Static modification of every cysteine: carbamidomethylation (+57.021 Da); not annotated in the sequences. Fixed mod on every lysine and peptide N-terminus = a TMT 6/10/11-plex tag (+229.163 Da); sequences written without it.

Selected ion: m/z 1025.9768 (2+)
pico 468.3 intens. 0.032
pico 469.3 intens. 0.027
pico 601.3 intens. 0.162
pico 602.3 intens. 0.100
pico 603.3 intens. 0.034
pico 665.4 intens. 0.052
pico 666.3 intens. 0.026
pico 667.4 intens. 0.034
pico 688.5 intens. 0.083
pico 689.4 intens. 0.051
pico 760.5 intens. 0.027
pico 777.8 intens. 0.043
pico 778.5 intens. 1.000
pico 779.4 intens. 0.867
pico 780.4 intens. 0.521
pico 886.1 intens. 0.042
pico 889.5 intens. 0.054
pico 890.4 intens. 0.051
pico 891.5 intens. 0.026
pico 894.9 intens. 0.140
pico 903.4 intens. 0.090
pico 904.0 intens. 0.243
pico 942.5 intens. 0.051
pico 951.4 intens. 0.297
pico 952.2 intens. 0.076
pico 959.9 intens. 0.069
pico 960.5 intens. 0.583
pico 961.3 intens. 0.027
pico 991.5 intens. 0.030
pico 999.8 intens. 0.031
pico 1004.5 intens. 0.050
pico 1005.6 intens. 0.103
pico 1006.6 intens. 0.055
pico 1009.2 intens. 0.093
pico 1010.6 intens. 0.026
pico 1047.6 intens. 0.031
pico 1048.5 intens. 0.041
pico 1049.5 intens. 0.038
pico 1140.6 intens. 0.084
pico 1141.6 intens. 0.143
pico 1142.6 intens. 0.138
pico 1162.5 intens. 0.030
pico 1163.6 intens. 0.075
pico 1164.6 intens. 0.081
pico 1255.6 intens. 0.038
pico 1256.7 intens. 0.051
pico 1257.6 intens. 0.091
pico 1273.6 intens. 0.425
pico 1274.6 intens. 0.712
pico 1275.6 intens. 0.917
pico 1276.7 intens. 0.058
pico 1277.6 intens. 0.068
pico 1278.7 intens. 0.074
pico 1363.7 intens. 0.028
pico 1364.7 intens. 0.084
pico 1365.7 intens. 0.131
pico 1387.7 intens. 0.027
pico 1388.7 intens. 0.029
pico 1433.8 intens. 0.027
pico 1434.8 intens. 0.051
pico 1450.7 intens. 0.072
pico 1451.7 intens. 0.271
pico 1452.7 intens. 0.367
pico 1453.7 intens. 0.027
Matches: {"SSCTLPEGTNSSPQEID": "fairly high"}
Modified residues: only the fixed ones
Molecular formula: C80[13C]4H136N21[15N]O35S
Calculated mass: 2049.9364 Da
Precursor error: +1.3 ppm
Intensity explained: 23%
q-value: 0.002
Source protein: Transmembrane 9 superfamily member 4 (TM9SF4, Q92544)
Taxon: Homo sapiens
Precursor neutral mass: 2049.939 Da
Peptide ends: one end was not made by the enzyme
Fragment ions:
y5 601.3
y6 688.5
y8 889.5
y10 1047.6
y12 1273.6
b4 665.4
b5 778.5
b7 1004.5
b9 1162.5
b11 1363.7
b12 1450.7
y12-H2O 1255.6
y12-NH3 1256.7
b5-H2O 760.5
b12-NH3 1433.8
b4 isotope 666.3

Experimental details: Species: Homo sapiens. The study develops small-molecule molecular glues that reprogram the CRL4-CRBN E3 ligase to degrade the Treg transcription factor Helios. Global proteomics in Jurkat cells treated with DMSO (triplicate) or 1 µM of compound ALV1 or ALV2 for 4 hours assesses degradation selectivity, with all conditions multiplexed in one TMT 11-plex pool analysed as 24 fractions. Sample details: run type: fraction series; strain: Jurkat; material: cells; health: T-cell acute lymphoblastic leukemia cell line; time: 4 hours; tmt channels: vehicle (DMSO) x3, ALV1 1 µM, ALV2 1 µM; fraction: 22. The proteins had been digested by trypsin. Run on Orbitrap Fusion Lumos, fragmented with CID. Expect fragment mass errors of up to 0.5 m/z.